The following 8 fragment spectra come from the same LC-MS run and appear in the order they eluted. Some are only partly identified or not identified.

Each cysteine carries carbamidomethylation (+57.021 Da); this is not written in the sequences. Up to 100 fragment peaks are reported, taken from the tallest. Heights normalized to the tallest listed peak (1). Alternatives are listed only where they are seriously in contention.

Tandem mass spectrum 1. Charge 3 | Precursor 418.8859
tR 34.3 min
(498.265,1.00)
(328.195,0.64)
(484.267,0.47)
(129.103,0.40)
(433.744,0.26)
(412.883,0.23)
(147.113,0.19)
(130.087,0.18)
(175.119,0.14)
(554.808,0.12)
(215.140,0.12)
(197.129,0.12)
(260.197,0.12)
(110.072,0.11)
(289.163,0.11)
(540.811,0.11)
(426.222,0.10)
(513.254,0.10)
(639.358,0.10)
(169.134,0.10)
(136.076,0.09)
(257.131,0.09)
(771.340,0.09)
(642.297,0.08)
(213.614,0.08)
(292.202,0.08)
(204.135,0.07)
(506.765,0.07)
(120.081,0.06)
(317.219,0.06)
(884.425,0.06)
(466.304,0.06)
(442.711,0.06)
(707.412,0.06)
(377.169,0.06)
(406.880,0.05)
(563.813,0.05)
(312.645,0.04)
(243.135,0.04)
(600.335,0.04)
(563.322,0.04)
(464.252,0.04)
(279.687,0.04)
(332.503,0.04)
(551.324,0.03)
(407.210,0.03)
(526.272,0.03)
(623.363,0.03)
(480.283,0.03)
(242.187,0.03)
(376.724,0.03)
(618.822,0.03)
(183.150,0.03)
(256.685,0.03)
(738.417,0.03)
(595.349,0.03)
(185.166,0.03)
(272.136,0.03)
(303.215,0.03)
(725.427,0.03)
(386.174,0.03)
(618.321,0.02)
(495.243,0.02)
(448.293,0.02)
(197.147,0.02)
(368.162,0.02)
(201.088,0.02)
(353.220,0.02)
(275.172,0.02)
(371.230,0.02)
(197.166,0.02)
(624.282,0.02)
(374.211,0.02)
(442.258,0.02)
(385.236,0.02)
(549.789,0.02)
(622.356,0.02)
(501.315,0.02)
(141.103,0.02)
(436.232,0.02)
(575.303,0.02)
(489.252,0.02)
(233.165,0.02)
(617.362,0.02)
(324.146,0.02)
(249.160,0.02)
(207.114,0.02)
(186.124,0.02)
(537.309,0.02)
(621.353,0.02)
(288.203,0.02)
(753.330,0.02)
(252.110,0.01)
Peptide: ELKLEESHNR
Reliability: 99%
Next best: n/a
Modifications: none
Molecular formula: C52H87N17O19
Calculated mass: 1253.6364 Da
Bond coverage: 8 of 9
Organism: Homo sapiens
Ions assigned:
| m/z | ion |
|---|---|
| 175.119 | y1 |
| 289.163 | y2 |
| 426.222 | y3 |
| 213.614 | y3++ |
| 513.254 | y4 |
| 257.131 | y4++ |
| 642.297 | y5 |
| 771.340 | y6 |
| 386.174 | y6++ |
| 884.425 | y7 |
| 442.711 | y7++ |
| 506.765 | y8++ |
| 243.135 | b2 |
| 371.230 | b3 |
| 272.136 | y2-NH3 |
| 495.243 | y4-H2O |
| 624.282 | y5-H2O |
| 312.645 | y5-H2O++ |
| 753.330 | y6-H2O |
| 377.169 | y6-H2O++ |
| 353.220 | b3-H2O |
| 466.304 | b4-H2O |
| 595.349 | b5-H2O |
| 215.140 | a2 |
| 412.883 | p-H2O+++ |
| 110.072 | immonium H |

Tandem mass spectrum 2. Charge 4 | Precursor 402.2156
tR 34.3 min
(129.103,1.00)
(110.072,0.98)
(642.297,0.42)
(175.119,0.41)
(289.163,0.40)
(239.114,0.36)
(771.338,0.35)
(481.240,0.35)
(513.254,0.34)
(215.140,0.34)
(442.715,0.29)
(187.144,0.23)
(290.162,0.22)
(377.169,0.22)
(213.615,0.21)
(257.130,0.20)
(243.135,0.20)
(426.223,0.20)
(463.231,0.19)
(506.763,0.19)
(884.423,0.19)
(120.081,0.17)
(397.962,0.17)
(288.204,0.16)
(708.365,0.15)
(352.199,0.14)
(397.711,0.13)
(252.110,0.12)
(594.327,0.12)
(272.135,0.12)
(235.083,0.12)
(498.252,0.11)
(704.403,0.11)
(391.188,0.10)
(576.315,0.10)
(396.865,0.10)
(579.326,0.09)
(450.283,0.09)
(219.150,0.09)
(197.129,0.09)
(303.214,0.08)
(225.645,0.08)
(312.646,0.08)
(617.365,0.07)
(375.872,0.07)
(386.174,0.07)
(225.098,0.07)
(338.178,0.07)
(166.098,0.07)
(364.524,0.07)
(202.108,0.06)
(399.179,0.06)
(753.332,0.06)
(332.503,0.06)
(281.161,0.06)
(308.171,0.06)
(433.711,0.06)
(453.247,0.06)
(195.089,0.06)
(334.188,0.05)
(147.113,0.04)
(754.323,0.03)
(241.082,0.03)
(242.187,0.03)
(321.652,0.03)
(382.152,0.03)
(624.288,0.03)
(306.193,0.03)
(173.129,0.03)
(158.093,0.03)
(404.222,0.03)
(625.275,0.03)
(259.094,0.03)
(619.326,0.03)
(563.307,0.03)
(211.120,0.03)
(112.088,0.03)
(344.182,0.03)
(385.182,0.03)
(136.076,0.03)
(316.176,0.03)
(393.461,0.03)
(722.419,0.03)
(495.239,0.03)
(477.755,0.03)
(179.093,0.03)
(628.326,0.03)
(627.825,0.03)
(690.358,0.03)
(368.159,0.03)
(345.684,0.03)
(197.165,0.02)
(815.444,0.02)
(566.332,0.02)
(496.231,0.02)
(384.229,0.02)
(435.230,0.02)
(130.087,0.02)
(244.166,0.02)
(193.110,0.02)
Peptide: HTLELKLEESHNR
Reliability: 99%
Next best: n/a
Modifications: none
Molecular formula: C68H112N22O23
Calculated mass: 1604.8271 Da
Bond coverage: 11 of 12
Organism: Homo sapiens
Ions assigned:
| m/z | ion |
|---|---|
| 175.119 | y1 |
| 289.163 | y2 |
| 426.223 | y3 |
| 213.615 | y3++ |
| 513.254 | y4 |
| 257.130 | y4++ |
| 642.297 | y5 |
| 321.652 | y5++ |
| 771.338 | y6 |
| 386.174 | y6++ |
| 884.423 | y7 |
| 442.715 | y7++ |
| 506.763 | y8++ |
| 338.178 | y8+++ |
| 563.307 | y9++ |
| 375.872 | y9+++ |
| 627.825 | y10++ |
| 239.114 | b2 |
| 352.199 | b3 |
| 481.240 | b4 |
| 594.327 | b5 |
| 722.419 | b6 |
| 158.093 | y1-NH3 |
| 272.135 | y2-NH3 |
| 495.239 | y4-H2O |
| 496.231 | y4-NH3 |
| 624.288 | y5-H2O |
| 625.275 | y5-NH3 |
| 312.646 | y5-H2O++ |
| 753.332 | y6-H2O |
| 377.169 | y6-H2O++ |
| 433.711 | y7-H2O++ |
| 498.252 | y8-NH3++ |
| 334.188 | b3-H2O |
| 463.231 | b4-H2O |
| 576.315 | b5-H2O |
| 211.120 | a2 |
| 453.247 | a4 |
| 566.332 | a5 |
| 397.711 | p-H2O++++ |
| 397.962 | p-NH3++++ |
| 187.144 | int TL-CO |
| 197.129 | int TL-H2O |
| 215.140 | int TL |
| 225.098 | int SH |
| 241.082 | int EE-H2O |
| 242.187 | int LK |
| 243.135 | int LE |
| 252.110 | int HN |
| 259.094 | int EE |
| 344.182 | int TLE |
| 110.072 | immonium H |
| 112.088 | immonium R-NH3 |
| 628.326 | y10++ M+1 |

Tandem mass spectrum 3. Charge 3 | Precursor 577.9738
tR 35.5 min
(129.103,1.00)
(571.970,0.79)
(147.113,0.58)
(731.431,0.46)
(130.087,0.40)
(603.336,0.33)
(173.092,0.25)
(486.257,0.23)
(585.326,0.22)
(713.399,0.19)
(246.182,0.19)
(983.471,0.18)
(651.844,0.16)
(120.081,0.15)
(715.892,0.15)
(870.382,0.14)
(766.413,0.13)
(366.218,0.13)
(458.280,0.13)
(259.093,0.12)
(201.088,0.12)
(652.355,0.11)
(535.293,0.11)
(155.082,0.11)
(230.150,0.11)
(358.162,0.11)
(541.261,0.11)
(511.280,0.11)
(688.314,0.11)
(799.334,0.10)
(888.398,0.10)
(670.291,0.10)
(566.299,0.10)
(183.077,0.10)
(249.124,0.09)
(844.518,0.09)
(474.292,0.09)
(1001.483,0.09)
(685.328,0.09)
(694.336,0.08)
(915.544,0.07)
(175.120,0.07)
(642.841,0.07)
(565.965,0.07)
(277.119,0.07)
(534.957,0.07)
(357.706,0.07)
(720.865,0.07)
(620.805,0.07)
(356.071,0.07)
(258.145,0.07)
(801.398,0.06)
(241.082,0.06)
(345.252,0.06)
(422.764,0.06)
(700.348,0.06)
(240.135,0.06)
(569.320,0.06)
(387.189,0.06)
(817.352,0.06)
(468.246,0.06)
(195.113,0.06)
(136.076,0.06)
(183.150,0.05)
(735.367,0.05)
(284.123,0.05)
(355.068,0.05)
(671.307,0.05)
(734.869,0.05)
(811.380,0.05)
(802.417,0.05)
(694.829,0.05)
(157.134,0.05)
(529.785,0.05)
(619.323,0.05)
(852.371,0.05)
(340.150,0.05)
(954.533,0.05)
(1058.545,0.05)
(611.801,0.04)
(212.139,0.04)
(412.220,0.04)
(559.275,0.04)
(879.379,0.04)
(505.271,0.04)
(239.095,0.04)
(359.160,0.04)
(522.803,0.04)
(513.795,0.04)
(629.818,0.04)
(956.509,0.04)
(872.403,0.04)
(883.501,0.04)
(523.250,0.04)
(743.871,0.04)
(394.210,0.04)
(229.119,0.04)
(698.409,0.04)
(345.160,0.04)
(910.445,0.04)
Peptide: EATKEEEAIKEEVVK
Reliability: 99%
Next best: n/a
Modifications: none
Molecular formula: C74H126N18O29
Calculated mass: 1730.8938 Da
Bond coverage: 14 of 14
Organism: Homo sapiens
Ions assigned:
| m/z | ion |
|---|---|
| 147.113 | y1 |
| 246.182 | y2 |
| 345.252 | y3 |
| 474.292 | y4 |
| 603.336 | y5 |
| 731.431 | y6 |
| 366.218 | y6++ |
| 844.518 | y7 |
| 422.764 | y7++ |
| 915.544 | y8 |
| 458.280 | y8++ |
| 522.803 | y9++ |
| 651.844 | y11++ |
| 715.892 | y12++ |
| 766.413 | y13++ |
| 511.280 | y13+++ |
| 534.957 | y14+++ |
| 201.088 | b2 |
| 559.275 | b5 |
| 688.314 | b6 |
| 817.352 | b7 |
| 888.398 | b8 |
| 1001.483 | b9 |
| 629.818 | b11++ |
| 694.336 | b12++ |
| 743.871 | b13++ |
| 129.103 | y1-H2O |
| 130.087 | y1-NH3 |
| 585.326 | y5-H2O |
| 357.706 | y6-NH3++ |
| 513.795 | y9-H2O++ |
| 642.841 | y11-H2O++ |
| 183.077 | b2-H2O |
| 284.123 | b3-H2O |
| 412.220 | b4-H2O |
| 541.261 | b5-H2O |
| 870.382 | b8-H2O |
| 983.471 | b9-H2O |
| 620.805 | b11-H2O++ |
| 685.328 | b12-H2O++ |
| 734.869 | b13-H2O++ |
| 173.092 | a2 |
| 571.970 | p-H2O+++ |
| 212.139 | int TK-H2O |
| 229.119 | int EV |
| 230.150 | int TK |
| 240.135 | int KE-H2O |
| 241.082 | int EE-H2O |
| 258.145 | int KE |
| 259.093 | int EE |
| 340.150 | int EEV-H2O |
| 358.162 | int EEV |
| 387.189 | int KEE |
| 486.257 | int KEEV |
| 535.293 | y14+++ M+1 |
| 735.367 | b13-H2O++ M+1 |

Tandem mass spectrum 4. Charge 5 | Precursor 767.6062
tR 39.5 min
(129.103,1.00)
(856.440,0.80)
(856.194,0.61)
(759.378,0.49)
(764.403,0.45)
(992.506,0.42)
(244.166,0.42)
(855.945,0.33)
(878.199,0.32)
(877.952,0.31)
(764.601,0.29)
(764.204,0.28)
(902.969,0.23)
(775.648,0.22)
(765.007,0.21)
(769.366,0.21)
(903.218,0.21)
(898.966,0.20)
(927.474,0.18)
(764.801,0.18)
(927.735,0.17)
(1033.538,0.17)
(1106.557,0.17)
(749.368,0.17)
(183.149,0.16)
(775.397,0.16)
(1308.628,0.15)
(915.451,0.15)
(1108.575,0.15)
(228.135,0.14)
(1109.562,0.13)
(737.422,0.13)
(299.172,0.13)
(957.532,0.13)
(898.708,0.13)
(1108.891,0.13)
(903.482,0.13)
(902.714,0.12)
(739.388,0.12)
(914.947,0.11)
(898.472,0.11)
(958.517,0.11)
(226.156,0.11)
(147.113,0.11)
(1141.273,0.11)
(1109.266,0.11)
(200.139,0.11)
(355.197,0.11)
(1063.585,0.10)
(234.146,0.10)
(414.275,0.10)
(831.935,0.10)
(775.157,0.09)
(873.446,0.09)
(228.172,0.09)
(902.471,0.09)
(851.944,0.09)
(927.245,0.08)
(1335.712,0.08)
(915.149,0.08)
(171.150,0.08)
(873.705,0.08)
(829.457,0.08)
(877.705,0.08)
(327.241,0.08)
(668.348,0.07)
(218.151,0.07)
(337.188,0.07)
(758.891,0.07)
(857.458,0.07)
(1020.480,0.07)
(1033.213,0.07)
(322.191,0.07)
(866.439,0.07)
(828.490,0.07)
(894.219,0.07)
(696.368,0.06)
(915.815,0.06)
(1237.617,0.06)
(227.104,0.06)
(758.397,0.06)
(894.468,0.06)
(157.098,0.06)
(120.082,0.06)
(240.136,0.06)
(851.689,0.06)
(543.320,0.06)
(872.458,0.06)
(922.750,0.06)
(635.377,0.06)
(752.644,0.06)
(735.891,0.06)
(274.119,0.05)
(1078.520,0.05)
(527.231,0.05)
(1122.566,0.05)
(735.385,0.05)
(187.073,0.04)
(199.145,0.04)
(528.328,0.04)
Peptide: KVVSPPEPEKEEAAKEEATKEEEAIKEEVVKEPK
Reliability: 90%
Next best: n/a
Modifications: none
Molecular formula: C167H277N41O61
Calculated mass: 3832.9834 Da
Bond coverage: 12 of 33
Organism: Homo sapiens
Ions assigned:
| m/z | ion |
|---|---|
| 147.113 | y1 |
| 244.166 | y2 |
| 828.490 | y7 |
| 957.532 | y8 |
| 543.320 | y9++ |
| 635.377 | y11++ |
| 915.149 | y24+++ |
| 1033.213 | y27+++ |
| 1108.575 | y29+++ |
| 228.172 | b2 |
| 327.241 | b3 |
| 414.275 | b4 |
| 737.422 | b7 |
| 129.103 | y1-H2O |
| 226.156 | y2-H2O |
| 355.197 | y3-H2O |
| 866.439 | b16-NH3++ |
| 764.204 | p-NH3^5 |
| 764.403 | p-NH3^5 M+1 |
| 764.601 | p-NH3^5 M+2 |
| 764.801 | p-NH3^5 M+3 |

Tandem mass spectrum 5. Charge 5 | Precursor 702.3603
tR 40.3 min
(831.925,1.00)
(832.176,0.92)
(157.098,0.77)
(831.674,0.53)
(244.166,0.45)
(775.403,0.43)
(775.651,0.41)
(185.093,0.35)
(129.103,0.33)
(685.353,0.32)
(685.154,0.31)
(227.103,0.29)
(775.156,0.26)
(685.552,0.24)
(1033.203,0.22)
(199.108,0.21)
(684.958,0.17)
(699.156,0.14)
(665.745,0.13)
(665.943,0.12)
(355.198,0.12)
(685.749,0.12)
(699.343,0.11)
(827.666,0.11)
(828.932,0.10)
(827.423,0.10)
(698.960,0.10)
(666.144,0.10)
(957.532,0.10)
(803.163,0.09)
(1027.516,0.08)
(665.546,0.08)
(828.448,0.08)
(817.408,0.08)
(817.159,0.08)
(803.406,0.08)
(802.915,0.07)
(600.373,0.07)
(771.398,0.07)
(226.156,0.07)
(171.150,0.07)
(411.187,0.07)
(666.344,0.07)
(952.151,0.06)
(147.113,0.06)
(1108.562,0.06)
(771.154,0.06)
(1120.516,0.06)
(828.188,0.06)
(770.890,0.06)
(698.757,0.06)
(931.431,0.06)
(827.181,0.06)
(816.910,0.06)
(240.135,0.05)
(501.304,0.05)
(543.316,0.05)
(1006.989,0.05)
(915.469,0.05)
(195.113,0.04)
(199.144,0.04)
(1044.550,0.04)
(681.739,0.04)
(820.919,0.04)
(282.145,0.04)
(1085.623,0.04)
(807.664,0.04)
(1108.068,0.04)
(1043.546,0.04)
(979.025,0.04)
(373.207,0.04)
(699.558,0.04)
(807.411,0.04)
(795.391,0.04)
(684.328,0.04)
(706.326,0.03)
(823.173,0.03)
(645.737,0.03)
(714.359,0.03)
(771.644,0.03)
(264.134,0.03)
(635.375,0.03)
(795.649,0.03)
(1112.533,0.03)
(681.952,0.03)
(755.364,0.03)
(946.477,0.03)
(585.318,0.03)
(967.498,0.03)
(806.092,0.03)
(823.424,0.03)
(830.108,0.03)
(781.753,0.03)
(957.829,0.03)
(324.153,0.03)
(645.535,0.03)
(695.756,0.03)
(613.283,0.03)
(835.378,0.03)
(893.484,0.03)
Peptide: SPPEPEKEEAAKEEATKEEEAIKEEVVKEPK
Reliability: 99%
Next best: n/a
Modifications: none
Molecular formula: C151H247N37O58
Calculated mass: 3506.7516 Da
Bond coverage: 17 of 30
Organism: Homo sapiens
Ions assigned:
| m/z | ion |
|---|---|
| 147.113 | y1 |
| 244.166 | y2 |
| 373.207 | y3 |
| 501.304 | y4 |
| 600.373 | y5 |
| 957.532 | y8 |
| 1085.623 | y9 |
| 543.316 | y9++ |
| 635.375 | y11++ |
| 828.932 | y14++ |
| 979.025 | y17++ |
| 1043.546 | y18++ |
| 1108.068 | y19++ |
| 781.753 | y20+++ |
| 957.829 | y25+++ |
| 1033.203 | y27+++ |
| 1108.562 | y29+++ |
| 665.546 | y29^5 |
| 185.093 | b2 |
| 282.145 | b3 |
| 411.187 | b4 |
| 129.103 | y1-H2O |
| 226.156 | y2-H2O |
| 355.198 | y3-H2O |
| 264.134 | b3-H2O |
| 157.098 | a2 |
| 698.757 | p-H2O^5 |
| 698.960 | p-NH3^5 |
| 324.153 | int PPE |
| 613.283 | int PEKEE |
| 665.745 | y29^5 M+1 |
| 665.943 | y29^5 M+2 |
| 666.144 | y29^5 M+3 |
| 699.156 | p-NH3^5 M+1 |

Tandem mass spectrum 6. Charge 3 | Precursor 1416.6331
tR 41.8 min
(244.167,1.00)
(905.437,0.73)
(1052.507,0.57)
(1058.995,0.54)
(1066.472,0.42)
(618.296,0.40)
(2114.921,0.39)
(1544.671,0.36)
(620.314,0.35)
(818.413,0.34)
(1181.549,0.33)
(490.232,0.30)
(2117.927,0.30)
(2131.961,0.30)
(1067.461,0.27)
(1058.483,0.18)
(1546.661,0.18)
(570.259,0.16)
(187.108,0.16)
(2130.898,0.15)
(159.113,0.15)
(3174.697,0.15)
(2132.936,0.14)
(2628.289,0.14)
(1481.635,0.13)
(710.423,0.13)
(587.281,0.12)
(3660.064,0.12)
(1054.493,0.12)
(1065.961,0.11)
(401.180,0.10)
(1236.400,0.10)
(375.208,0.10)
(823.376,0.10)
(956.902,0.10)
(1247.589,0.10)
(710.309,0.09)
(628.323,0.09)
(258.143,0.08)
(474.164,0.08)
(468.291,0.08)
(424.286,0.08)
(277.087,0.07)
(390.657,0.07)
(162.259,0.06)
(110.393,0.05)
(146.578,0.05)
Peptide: RDDGEEEFAGAKLEDSEVRSVASNQSEMEFSSLQDMPK
Reliability: 60%
Next best: n/a
Ions assigned:
| m/z | ion |
|---|---|
| 244.167 | y2 |
| 375.208 | y3 |
| 490.232 | y4 |
| 618.296 | y5 |
| 818.413 | y7 |
| 905.437 | y8 |
| 1052.507 | y9 |
| 1181.549 | y10 |
| 2114.921 | y19 |
| 1058.483 | b19-H2O++ |
| 1058.995 | b19-NH3++ |
| 159.113 | int SV-CO |
| 187.108 | int SV |
| 258.143 | int SVA |
| 401.180 | int ASNQ |

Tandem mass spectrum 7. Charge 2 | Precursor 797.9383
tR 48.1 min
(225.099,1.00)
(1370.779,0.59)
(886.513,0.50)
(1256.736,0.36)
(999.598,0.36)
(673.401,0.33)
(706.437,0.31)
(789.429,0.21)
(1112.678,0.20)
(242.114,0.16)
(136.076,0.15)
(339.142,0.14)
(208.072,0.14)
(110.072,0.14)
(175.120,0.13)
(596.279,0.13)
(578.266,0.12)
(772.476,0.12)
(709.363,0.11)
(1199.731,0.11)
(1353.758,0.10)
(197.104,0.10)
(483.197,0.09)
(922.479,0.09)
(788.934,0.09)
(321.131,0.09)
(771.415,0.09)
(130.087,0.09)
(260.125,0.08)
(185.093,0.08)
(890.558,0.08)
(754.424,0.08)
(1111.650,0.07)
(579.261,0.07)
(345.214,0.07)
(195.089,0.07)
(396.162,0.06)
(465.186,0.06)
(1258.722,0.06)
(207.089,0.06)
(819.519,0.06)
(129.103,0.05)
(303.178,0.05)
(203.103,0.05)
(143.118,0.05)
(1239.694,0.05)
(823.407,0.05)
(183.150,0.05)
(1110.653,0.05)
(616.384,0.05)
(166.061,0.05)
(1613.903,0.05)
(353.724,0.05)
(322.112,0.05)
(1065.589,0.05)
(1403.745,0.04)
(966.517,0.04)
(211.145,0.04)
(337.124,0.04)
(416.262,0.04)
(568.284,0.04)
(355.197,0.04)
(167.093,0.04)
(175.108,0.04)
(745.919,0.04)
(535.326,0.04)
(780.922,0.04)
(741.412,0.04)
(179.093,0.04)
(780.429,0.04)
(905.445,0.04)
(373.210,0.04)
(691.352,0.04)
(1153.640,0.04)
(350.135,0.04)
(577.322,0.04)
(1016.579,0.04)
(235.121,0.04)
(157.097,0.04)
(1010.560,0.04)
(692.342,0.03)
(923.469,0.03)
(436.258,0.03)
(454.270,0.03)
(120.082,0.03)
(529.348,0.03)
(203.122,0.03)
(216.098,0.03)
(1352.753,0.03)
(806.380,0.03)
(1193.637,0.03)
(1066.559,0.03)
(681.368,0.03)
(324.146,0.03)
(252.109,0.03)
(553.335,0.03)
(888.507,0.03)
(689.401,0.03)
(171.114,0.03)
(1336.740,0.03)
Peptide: SHNGSLINVGSLLQR
Reliability: 99%
Next best: n/a
Modifications: none
Molecular formula: C67H115N23O22
Calculated mass: 1593.8587 Da
Bond coverage: 14 of 14
Organism: Homo sapiens
Ions assigned:
| m/z | ion |
|---|---|
| 175.120 | y1 |
| 303.178 | y2 |
| 416.262 | y3 |
| 529.348 | y4 |
| 616.384 | y5 |
| 673.401 | y6 |
| 772.476 | y7 |
| 886.513 | y8 |
| 999.598 | y9 |
| 1112.678 | y10 |
| 1256.736 | y12 |
| 1370.779 | y13 |
| 754.424 | y14++ |
| 225.099 | b2 |
| 339.142 | b3 |
| 396.162 | b4 |
| 483.197 | b5 |
| 596.279 | b6 |
| 709.363 | b7 |
| 823.407 | b8 |
| 922.479 | b9 |
| 1353.758 | y13-NH3 |
| 207.089 | b2-H2O |
| 321.131 | b3-H2O |
| 322.112 | b3-NH3 |
| 465.186 | b5-H2O |
| 578.266 | b6-H2O |
| 691.352 | b7-H2O |
| 692.342 | b7-NH3 |
| 806.380 | b8-NH3 |
| 905.445 | b9-NH3 |
| 1403.745 | b14-NH3 |
| 197.104 | a2 |
| 568.284 | a6 |
| 681.368 | a7 |
| 788.934 | p-H2O++ |
| 789.429 | p-NH3++ |
| 129.103 | int VG-CO |
| 157.097 | int VG |
| 252.109 | int HN |
| 110.072 | immonium H |

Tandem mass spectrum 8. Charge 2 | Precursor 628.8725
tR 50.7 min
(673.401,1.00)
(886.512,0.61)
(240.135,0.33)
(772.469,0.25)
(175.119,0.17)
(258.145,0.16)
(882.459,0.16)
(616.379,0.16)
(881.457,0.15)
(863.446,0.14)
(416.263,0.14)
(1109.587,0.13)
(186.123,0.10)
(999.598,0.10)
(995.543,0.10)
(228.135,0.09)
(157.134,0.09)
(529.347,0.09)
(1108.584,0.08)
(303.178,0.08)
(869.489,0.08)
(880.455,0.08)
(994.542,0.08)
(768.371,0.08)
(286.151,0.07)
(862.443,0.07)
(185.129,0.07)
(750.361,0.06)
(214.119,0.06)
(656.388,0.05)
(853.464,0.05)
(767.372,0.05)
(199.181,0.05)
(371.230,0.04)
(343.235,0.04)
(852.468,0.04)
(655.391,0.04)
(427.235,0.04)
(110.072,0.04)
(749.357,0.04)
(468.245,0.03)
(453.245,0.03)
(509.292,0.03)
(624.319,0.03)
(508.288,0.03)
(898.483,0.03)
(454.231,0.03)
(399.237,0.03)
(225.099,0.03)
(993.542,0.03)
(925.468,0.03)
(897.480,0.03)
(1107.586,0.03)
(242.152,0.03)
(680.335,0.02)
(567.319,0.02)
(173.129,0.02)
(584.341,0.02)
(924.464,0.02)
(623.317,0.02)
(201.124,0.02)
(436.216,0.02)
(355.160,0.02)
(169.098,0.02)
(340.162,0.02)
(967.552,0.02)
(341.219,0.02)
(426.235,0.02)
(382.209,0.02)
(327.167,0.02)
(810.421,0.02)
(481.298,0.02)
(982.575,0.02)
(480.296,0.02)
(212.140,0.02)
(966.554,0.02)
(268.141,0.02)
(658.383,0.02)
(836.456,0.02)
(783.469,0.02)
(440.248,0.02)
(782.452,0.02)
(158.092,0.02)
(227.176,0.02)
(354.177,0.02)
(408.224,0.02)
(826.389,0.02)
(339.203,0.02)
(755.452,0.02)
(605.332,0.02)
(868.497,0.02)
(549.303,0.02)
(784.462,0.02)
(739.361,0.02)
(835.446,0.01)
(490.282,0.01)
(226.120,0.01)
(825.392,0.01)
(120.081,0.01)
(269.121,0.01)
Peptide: GSLINVGSLLQR
Reliability: 99%
Next best: n/a
Modifications: none
Molecular formula: C54H97N17O17
Calculated mass: 1255.7248 Da
Bond coverage: 9 of 11
Organism: Homo sapiens
Ions assigned:
| m/z | ion |
|---|---|
| 175.119 | y1 |
| 303.178 | y2 |
| 416.263 | y3 |
| 529.347 | y4 |
| 616.379 | y5 |
| 673.401 | y6 |
| 772.469 | y7 |
| 886.512 | y8 |
| 999.598 | y9 |
| 258.145 | b3 |
| 371.230 | b4 |
| 584.341 | b6 |
| 158.092 | y1-NH3 |
| 286.151 | y2-NH3 |
| 399.237 | y3-NH3 |
| 655.391 | y6-H2O |
| 868.497 | y8-H2O |
| 869.489 | y8-NH3 |
| 982.575 | y9-NH3 |
| 240.135 | b3-H2O |
| 468.245 | b5-NH3 |
| 567.319 | b6-NH3 |
| 343.235 | a4 |
| 173.129 | int SL-CO |
| 186.123 | int NV-CO |
| 199.181 | int LI-CO |
| 201.124 | int SL |
| 214.119 | int NV |
| 227.176 | int LI |
| 228.135 | int IN |
| 242.152 | int LQ |
| 341.219 | int LIN |

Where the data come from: The sample comes from Homo sapiens. Ions fragmented via HCD.